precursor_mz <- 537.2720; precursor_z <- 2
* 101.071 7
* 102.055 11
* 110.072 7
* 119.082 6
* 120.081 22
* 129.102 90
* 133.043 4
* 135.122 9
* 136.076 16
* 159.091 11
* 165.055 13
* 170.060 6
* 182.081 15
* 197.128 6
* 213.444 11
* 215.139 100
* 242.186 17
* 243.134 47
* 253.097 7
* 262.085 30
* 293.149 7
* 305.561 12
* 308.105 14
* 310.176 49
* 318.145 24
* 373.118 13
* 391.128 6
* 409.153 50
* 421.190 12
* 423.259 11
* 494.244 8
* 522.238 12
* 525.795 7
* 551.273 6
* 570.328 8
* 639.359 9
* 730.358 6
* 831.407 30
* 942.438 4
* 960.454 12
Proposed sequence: LETC[Carbamidomethyl]FLKY
Match confidence: confident
Alternative assignments: none
Modifications: carbamidomethylation on C4 | Theoretical neutral mass: 1072.5263 Da | Error: +2.9 ppm | Protein: Fibrillin-1 (Fbn1, Q61554) | Residues: 957-964 | Organism: Mus musculus | Peptide ends: one end was not made by the enzyme | Order taken from the database: none
Ion assignments:
102.055 Imm-E
120.081 Imm-F
133.043 Imm-C(cam)
136.076 Imm-Y
182.081 y1
215.139 a2
242.186 int LK
243.134 b2
262.085 int TC[Carbamidomethyl]
293.149 y2-NH3
308.105 int C[Carbamidomethyl]F
310.176 y2
373.118 int ETC[Carbamidomethyl]-H2O
391.128 int ETC[Carbamidomethyl]
409.153 int TC[Carbamidomethyl]F
421.190 int C[Carbamidomethyl]FL
423.259 y3
522.238 int TC[Carbamidomethyl]FL
570.328 y4
730.358 y5
831.407 y6
942.438 y7-H2O
960.454 y7

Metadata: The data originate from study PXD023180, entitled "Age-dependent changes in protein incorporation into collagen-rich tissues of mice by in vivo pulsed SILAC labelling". Taxon: Mus musculus. Bone/cartilage: DTT/IAA, 4 M GuHCl, trypsin; plasma and cryomilled skin: urea/SDS extraction, methanol/chloroform precipitation, trypsin; C18 SPE. Nano-LC (50 cm EASY-Spray, 60 min gradient) on Orbitrap Fusion Lumos or Q Exactive HF. Experimental condition: treatment: pulsed SILAC heavy lysine diet. Protein digestion was performed with trypsin. The peptide ions were fragmented by HCD.